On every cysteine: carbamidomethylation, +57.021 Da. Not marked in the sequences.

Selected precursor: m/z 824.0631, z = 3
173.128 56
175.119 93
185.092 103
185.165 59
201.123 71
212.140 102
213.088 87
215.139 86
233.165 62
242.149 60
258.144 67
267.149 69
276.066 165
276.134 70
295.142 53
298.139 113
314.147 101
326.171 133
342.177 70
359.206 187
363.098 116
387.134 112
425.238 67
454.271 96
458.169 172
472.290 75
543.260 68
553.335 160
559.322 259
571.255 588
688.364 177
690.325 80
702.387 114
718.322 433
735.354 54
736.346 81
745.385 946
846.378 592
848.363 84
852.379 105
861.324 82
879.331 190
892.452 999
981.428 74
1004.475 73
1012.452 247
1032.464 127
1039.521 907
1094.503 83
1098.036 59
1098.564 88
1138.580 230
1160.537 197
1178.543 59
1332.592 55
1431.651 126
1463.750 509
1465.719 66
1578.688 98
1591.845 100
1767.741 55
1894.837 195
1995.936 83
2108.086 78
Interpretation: CDSCGSLVKPDIVFFGESLPSR (high, 99%)
Precursor mass error: +0.3 ppm
Matched intensity: 57%
Bond coverage: 13 of 21
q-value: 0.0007
From protein: NAD-dependent protein deacetylase sirtuin-2 (sirt2, Q7ZVK3)
Location: 219-240
Taxon: Danio rerio
Precursor neutral mass: 2469.167 Da
Order not shown by the fragments: C1-D2, C4-V8, P10-I12, P20-S21
Peak identities: {"173.128": "SL-CO internal", "175.119": "y1", "185.092": "PS internal", "201.123": "SL internal", "213.088": "PD internal", "258.144": "GSL internal", "276.066": "b2", "326.171": "PDI internal", "342.177": "y3-NH3", "359.206": "y3", "363.098": "b3", "425.238": "PDIV internal", "454.271": "y4-H2O", "472.290": "y4", "559.322": "y5", "688.364": "y6", "745.385": "y7", "861.324": "b8-H2O", "879.331": "b8", "892.452": "y8", "1039.521": "y9", "1138.580": "y10", "1332.592": "b12", "1431.651": "b13", "1463.750": "y13", "1591.845": "y14", "1894.837": "b17-NH3", "2108.086": "y19"}

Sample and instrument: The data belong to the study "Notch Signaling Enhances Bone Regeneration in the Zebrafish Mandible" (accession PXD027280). The biological material was derived from Danio rerio. Homogenized mandible tissue protein (200 µg) digested by FASP with LysC and trypsin, C18 desalted; nanoUPLC 180 min reversed-phase gradient on Q Exactive HF, positive ESI, Top15 data-dependent HCD. Sample conditions: material: regenerating mandible tissue. enzyme=trypsin. The measurements were made on Q Exactive HF. Peaks come from MaxQuant's processed lists, in which most multiply charged fragments are given as 1+.